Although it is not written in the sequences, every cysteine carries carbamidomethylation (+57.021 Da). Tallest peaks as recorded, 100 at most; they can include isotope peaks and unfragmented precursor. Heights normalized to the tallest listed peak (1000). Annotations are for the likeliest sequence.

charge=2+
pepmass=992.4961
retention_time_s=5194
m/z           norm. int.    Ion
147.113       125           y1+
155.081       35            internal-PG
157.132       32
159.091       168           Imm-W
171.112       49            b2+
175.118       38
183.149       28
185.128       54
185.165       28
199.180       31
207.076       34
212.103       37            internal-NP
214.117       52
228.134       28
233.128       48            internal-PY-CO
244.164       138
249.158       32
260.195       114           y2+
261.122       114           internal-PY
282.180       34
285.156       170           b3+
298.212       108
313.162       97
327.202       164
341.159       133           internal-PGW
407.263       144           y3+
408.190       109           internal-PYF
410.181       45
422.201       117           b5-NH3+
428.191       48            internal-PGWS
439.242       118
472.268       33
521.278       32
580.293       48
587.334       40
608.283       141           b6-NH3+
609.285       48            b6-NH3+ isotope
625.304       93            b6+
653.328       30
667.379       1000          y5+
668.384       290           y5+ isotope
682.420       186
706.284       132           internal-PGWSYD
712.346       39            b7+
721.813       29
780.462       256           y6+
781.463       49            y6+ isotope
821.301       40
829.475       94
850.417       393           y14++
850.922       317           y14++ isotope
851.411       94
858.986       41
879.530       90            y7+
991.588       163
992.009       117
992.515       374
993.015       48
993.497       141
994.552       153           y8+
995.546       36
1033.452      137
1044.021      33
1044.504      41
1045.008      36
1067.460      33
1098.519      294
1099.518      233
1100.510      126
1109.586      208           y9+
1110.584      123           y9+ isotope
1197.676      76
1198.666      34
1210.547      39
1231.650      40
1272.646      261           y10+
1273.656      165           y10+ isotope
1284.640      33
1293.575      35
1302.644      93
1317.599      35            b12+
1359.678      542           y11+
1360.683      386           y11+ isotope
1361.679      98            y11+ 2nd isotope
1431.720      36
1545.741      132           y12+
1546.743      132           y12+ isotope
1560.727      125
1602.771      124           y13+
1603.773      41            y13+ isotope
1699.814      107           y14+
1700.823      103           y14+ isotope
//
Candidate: LGNPGWSYDDVLPYFIK
Posterior probability: 0.99
Modifications: none | Monoisotopic mass: 1982.9778 Da | Intensity explained: 63% | Bonds covered: 14 of 16 | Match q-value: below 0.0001 | Protein's organism: Nasonia vitripennis | Neutral mass: 1982.978 Da

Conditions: The biological material was derived from Nasonia vitripennis. Digestion enzyme: trypsin. Spectra were acquired on Q Exactive HF.